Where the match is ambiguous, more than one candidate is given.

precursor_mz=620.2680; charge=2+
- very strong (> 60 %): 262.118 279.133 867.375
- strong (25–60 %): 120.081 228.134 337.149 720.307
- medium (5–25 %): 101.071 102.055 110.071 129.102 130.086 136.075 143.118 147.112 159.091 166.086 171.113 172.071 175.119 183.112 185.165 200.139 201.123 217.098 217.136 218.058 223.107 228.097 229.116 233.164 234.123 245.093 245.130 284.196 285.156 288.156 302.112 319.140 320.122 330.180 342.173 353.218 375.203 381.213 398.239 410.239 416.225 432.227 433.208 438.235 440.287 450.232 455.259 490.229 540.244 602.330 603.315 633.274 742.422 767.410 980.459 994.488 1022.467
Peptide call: GC[Carbamidomethyl]TMLHPGYGF (confidence 0.40)
Peak assignments:
immonium F 120.081
y2 223.107
immonium Y 136.075
y5 540.244
immonium H 110.071
y1 166.086
b2 218.058
y9 1022.467

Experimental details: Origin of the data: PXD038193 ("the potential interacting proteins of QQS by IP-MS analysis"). The biological material was derived from Arabidopsis thaliana. Peptides were produced with trypsin as the protease. Data were collected with HCD fragmentation on LTQ.